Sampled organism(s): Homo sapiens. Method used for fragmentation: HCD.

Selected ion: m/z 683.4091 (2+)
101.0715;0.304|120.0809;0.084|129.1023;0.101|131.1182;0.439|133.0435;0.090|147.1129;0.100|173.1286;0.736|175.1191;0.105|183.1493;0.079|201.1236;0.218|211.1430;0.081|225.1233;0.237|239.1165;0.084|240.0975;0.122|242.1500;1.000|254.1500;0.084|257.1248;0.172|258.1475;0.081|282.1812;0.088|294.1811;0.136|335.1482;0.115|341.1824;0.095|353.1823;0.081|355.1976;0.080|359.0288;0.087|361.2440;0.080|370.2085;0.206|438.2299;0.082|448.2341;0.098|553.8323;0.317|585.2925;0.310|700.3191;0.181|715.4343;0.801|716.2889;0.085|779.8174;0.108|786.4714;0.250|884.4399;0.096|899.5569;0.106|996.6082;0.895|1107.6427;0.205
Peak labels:
| m/z | ion |
|---|---|
| 147.1129 | y1 +K |
| 361.2440 | y3 +TL |
| 715.4343 | y7 |
| 786.4714 | y8 +A |
| 899.5569 | y9 +L |
| 996.6082 | y10 +P |
| 242.1500 | b2 +LQ |
| 370.2085 | b3 +Q |
| 129.1023 | y1-18 |
| 1107.6427 | y11-17 |
| 553.8323 | y11-18^2+ |
| 225.1233 | b2-17 |
| 353.1823 | b3-17 |
| 183.1493 | internal-PL-28 |
| 211.1430 | internal-PL |
| 257.1248 | internal-QQ |
| 282.1812 | internal-PLA |
| 355.1976 | internal-PSGL |
| 101.0715 | immonium Q |
Best match: LQQPLAPSGLTLK - almost certain, 99%
Modifications: none; Molecular formula: C62H108N16O18; Matched intensity: 60%; Bond coverage: 7 of 12; Observed mass: 1364.804 Da; Order not shown by the fragments: L1-Q2, P7-L10, T11-L12